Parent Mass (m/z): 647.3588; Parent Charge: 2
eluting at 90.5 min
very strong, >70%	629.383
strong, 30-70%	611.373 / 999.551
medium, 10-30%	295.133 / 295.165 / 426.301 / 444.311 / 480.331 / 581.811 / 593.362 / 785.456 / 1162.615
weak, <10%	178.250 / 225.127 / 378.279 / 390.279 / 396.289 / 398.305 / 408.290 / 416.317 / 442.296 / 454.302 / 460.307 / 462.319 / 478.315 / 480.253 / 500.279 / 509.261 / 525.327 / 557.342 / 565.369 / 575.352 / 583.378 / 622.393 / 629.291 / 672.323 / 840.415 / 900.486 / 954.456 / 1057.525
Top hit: ILLNPAYDVYL 0.99
Mods: none | Formula: C63H96N12O17 | Share of listed intensity explained: 25% | Backbone bonds with an ion: 7 of 10 | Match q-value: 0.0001 | Neutral mass: 1292.703 Da | Order not shown by the fragments: P5-A6
Explained peaks: {"295.165": "y2", "509.261": "y4", "672.323": "y5", "840.415": "y7", "954.456": "y8", "454.302": "b4", "622.393": "b6", "785.456": "b7", "900.486": "b8", "999.551": "b9", "1162.615": "b10"}

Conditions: This sample is of Homo sapiens origin. Experimental condition: material: CD34-enriched hematopoietic progenitor cells from mobilized blood; clinical group: benign (no hematological malignancy); extract: HLA class I peptides (W6/32 immunoaffinity); method: nano-LC-MS/MS, Orbitrap Fusion Lumos, CID, positive. No protease step here; the peptides were measured undigested. Fragmentation: CID.